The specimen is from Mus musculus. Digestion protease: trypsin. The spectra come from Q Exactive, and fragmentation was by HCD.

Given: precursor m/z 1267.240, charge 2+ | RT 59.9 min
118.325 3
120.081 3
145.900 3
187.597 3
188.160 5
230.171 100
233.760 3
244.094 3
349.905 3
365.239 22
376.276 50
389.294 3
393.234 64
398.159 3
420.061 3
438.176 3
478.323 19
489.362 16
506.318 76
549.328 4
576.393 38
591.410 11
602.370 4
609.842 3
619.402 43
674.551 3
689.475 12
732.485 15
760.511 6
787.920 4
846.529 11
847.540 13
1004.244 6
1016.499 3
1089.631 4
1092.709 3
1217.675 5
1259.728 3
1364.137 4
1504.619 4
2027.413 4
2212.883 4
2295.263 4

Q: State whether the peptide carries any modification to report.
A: Reportable modification: yes; a TMT 6/10/11-plex tag on the N-terminus and a TMT 6/10/11-plex tag on K18.

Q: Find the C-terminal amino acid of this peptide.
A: Lysine, symbol K.

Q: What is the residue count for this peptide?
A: 18 residues.

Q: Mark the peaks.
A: 230.171: tag ion | 244.094: int NE | 365.239: a1 | 376.276: y1 | 393.234: b1 | 478.323: a2 | 489.362: y2 | 506.318: b2 | 576.393: y3 | 591.410: a3 | 619.402: b3 | 689.475: y4 | 732.485: b4 | 760.511: y5 | 846.529: b5 | 847.540: y6 | 1217.675: b8

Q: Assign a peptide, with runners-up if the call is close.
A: [TMT6plex]-YLLLNNQELNELSAISLK[TMT6plex]
Confidence: very strong

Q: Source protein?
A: Short transient receptor potential channel 4-associated protein (Trpc4ap, Q9JLV2), residues 473 to 490.

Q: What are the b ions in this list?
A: b1, b2, b3, b4, b5 and b8.

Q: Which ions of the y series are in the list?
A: y1, y2, y3, y4, y5 and y6.